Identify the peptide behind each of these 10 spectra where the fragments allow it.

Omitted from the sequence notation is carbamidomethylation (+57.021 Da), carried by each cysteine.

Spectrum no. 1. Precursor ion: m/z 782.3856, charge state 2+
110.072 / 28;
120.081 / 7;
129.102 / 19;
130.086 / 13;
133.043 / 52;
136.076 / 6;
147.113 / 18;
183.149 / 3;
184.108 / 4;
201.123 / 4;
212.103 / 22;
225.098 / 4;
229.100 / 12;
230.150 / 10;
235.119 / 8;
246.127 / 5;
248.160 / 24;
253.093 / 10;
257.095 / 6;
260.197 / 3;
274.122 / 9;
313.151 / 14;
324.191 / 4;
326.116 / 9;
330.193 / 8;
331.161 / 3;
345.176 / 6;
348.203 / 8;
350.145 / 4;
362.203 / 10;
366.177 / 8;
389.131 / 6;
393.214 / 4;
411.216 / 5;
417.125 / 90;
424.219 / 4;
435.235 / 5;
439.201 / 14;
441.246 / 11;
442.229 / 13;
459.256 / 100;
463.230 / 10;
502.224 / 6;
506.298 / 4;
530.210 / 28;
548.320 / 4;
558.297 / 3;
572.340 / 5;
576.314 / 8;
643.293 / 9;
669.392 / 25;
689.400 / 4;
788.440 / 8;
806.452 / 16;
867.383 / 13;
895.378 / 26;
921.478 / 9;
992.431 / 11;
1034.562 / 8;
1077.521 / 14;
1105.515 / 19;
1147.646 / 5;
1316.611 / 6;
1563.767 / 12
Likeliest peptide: not identified

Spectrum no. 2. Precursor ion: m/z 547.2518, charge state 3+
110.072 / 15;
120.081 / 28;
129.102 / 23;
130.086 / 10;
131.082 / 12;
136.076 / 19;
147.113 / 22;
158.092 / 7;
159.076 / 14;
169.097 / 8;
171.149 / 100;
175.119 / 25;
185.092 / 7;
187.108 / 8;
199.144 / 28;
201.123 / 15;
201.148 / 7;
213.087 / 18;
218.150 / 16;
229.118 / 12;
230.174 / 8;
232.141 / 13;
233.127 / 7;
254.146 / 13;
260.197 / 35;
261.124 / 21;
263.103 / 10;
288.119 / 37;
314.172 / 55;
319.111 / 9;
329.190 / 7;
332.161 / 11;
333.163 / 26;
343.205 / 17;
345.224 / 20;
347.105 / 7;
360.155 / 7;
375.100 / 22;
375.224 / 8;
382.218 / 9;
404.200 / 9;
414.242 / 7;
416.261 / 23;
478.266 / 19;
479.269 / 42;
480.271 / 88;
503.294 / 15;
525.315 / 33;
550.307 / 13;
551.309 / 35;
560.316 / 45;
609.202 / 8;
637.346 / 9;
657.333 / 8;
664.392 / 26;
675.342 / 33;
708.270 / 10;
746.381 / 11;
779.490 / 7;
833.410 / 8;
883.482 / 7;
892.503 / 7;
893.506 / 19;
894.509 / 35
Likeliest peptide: unassigned

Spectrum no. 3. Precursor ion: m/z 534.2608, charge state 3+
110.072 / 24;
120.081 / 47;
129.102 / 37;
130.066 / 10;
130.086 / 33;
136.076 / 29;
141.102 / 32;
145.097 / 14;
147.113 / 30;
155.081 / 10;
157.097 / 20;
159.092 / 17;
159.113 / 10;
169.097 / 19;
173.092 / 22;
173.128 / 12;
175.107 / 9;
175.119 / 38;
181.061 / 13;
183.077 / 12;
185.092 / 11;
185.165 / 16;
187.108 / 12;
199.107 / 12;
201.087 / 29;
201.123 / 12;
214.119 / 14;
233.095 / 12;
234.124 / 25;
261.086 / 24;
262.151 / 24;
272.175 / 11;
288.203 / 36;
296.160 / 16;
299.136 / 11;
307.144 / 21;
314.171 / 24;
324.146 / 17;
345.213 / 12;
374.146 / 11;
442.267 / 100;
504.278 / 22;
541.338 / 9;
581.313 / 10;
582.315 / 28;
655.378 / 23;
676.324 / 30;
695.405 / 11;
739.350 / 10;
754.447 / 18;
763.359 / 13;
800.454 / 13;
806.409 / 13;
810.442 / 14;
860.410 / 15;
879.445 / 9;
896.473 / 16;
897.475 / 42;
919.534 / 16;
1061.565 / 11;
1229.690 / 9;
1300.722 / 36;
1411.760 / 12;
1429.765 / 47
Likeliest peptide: unidentified

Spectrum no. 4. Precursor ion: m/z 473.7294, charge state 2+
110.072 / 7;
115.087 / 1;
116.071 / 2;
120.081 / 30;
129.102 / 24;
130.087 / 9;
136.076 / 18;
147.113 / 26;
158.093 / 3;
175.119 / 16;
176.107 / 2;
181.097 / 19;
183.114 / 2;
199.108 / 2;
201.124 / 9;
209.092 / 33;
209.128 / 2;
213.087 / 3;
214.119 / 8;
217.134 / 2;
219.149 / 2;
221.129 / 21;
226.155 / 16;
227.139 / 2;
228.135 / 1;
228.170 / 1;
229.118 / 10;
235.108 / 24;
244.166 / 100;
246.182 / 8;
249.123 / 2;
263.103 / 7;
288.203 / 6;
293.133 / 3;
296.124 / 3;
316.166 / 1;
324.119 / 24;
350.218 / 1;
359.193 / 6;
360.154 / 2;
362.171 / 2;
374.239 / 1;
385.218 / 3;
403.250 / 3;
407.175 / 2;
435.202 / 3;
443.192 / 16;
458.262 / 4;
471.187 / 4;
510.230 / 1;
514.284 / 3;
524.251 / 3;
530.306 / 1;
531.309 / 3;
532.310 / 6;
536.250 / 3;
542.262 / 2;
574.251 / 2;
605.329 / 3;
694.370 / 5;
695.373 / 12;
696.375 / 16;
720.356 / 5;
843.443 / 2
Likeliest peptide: EPDFVDPK, confident, 98%
Mods: none
Residues the ladder does not order: E1-P2
Ions assigned:
* 120.081 = imm. F
* 129.102 = y1-H2O
* 130.087 = y1-NH3
* 147.113 = y1
* 199.108 = a2
* 209.092 = b2-H2O
* 213.087 = internal PD
* 226.155 = y2-H2O
* 227.139 = y2-NH3
* 235.108 = internal DF-CO
* 244.166 = y2
* 263.103 = internal DF
* 324.119 = b3-H2O
* 359.193 = y3
* 360.154 = internal PDF
* 362.171 = internal DFV
* 458.262 = y4
* 471.187 = b4-H2O
* 574.251 = internal PDFVD
* 605.329 = y5
* 720.356 = y6

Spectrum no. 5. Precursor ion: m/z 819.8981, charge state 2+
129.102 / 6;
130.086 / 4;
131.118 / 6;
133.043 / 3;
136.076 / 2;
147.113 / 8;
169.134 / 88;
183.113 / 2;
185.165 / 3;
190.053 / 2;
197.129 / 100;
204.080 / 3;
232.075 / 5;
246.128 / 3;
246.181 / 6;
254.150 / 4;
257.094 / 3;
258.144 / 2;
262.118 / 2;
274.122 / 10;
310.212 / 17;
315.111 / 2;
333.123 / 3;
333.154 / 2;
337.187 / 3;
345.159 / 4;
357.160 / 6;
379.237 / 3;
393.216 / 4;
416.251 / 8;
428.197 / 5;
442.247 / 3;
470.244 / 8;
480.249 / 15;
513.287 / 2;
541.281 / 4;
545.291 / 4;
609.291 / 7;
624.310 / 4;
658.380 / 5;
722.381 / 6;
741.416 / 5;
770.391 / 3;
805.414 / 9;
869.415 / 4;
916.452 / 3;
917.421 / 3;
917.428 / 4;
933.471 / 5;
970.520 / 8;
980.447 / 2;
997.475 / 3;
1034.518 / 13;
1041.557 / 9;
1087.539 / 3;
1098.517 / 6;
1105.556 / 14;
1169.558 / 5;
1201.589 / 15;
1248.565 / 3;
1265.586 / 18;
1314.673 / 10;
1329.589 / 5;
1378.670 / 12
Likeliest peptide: unidentified

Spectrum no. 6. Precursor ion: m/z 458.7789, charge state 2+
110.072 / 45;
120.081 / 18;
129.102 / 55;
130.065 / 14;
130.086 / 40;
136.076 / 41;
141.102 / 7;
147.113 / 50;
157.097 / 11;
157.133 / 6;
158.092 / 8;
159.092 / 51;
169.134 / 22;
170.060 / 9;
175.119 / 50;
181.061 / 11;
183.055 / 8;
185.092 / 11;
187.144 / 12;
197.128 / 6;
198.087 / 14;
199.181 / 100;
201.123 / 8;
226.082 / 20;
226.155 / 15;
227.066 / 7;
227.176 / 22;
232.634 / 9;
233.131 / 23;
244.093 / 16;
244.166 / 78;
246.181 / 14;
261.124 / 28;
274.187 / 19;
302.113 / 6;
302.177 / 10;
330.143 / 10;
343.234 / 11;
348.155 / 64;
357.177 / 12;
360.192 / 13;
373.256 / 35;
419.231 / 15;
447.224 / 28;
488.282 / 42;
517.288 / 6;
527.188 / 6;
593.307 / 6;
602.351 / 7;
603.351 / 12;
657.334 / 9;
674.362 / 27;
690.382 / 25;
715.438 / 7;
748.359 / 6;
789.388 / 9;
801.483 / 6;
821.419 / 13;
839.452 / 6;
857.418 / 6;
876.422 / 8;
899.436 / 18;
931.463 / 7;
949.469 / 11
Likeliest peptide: IISPYVPK, leaning, 75% / none of these, doubtful, 25%
Ions assigned:
* 129.102 = y1-H2O
* 130.086 = y1-NH3
* 136.076 = imm. Y
* 147.113 = y1
* 199.181 = a2
* 226.155 = y2-H2O
* 227.176 = b2
* 244.166 = y2
* 302.177 = y5(2+)
* 330.143 = internal SPY-H2O
* 343.234 = y3
* 348.155 = internal SPY
* 360.192 = internal PYV
* 447.224 = internal SPYV
* 603.351 = y5
* 690.382 = y6

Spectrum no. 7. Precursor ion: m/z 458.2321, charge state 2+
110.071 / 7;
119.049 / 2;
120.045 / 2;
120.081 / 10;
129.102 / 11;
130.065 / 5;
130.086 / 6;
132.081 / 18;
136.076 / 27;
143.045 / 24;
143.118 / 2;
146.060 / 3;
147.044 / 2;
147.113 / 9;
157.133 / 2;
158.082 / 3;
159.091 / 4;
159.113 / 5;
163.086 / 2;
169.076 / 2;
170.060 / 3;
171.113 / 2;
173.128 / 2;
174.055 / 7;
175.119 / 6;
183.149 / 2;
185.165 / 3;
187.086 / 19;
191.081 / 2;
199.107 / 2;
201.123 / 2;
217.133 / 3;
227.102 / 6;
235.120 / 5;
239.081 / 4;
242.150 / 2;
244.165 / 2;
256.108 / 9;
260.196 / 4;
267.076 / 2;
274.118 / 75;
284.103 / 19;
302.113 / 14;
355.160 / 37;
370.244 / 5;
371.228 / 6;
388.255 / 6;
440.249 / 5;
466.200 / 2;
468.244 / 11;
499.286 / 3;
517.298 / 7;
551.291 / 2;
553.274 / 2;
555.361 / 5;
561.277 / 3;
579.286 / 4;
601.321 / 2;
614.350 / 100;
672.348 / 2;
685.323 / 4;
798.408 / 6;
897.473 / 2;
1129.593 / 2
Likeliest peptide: DWPEQIK, fairly confident, 95%
Mods: none
Residues the ladder does not order: D1-W2
Ions assigned:
* 129.102 = y1-H2O
* 130.086 = y1-NH3
* 147.113 = y1
* 159.091 = imm. W
* 199.107 = internal PE-CO
* 227.102 = internal PE
* 242.150 = internal QI
* 260.196 = y2
* 274.118 = a2
* 284.103 = b2-H2O
* 302.113 = b2
* 355.160 = internal PEQ
* 370.244 = y3-H2O
* 371.228 = y3-NH3
* 388.255 = y3
* 468.244 = internal PEQI
* 499.286 = y4-H2O
* 517.298 = y4
* 614.350 = y5

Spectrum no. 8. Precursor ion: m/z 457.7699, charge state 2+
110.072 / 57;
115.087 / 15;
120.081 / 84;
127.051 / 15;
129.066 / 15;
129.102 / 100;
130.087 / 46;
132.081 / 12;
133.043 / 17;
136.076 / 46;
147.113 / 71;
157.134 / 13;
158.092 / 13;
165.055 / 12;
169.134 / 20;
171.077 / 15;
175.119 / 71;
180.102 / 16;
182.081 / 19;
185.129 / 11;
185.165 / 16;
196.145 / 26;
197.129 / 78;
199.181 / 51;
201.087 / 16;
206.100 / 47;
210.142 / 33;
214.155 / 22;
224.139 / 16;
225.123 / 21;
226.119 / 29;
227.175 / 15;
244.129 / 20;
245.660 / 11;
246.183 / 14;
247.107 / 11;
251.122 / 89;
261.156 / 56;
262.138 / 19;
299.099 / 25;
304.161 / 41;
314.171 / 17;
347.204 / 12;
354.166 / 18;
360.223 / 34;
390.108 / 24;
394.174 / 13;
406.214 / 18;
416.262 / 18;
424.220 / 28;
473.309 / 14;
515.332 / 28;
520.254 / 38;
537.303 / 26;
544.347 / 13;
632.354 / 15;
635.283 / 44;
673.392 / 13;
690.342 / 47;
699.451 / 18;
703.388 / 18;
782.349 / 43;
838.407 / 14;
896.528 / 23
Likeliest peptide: QLEAIVNK, confident, 99%
Mods: none
Species: Spodoptera frugiperda
Residues the ladder does not order: Q1-L2
Ions assigned:
* 129.102 = y1-H2O
* 130.087 = y1-NH3
* 147.113 = y1
* 214.155 = a2
* 224.139 = b2-H2O
* 225.123 = b2-NH3
* 244.129 = y2-NH3
* 261.156 = y2
* 314.171 = internal LEA
* 354.166 = b3-NH3
* 360.223 = y3
* 424.220 = b4-H2O
* 473.309 = y4
* 537.303 = b5-H2O
* 544.347 = y5
* 673.392 = y6

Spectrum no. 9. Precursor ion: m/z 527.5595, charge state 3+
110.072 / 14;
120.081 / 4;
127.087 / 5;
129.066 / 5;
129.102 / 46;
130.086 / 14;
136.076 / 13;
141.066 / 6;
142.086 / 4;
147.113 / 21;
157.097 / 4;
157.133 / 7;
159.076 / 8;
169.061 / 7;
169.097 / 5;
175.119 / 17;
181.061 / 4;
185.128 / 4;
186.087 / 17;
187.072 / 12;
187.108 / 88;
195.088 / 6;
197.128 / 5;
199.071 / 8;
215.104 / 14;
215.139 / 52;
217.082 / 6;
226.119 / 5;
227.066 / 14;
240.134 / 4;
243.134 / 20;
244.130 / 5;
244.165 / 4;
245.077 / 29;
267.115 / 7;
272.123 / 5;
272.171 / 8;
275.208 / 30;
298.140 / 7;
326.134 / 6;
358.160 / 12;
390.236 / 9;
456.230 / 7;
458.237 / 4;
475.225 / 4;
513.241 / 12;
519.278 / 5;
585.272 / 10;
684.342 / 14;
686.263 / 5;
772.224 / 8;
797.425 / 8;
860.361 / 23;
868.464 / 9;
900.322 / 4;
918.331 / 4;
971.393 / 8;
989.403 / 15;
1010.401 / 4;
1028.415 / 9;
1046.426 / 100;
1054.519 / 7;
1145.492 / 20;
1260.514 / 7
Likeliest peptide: no reliable match

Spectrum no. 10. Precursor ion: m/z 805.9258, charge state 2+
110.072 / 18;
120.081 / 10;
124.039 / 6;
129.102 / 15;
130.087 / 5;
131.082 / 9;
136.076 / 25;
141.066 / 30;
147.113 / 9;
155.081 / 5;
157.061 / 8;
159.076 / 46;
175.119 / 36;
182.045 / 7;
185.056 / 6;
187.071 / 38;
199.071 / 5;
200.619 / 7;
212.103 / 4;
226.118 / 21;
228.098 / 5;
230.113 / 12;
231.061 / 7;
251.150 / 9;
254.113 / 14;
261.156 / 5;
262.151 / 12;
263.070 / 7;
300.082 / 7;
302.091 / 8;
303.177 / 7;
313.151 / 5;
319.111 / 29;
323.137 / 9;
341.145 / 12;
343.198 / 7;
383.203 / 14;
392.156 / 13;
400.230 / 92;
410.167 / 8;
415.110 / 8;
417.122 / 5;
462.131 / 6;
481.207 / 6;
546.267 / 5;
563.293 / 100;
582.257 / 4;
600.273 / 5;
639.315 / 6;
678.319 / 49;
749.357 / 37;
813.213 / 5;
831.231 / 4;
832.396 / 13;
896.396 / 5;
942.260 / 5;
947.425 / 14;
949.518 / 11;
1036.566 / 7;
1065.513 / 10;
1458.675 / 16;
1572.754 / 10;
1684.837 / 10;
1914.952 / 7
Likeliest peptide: none found

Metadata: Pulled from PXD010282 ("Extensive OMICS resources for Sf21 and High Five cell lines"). Organisms in this study: Spodoptera frugiperda and Trichoplusia ni. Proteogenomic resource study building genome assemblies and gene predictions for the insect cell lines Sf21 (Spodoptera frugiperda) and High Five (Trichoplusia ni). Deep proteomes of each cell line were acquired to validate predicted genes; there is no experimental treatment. Enzyme used for proteolysis: trypsin. Fragment m/z values are singly charged equivalents where a charge could be assigned, and as recorded otherwise.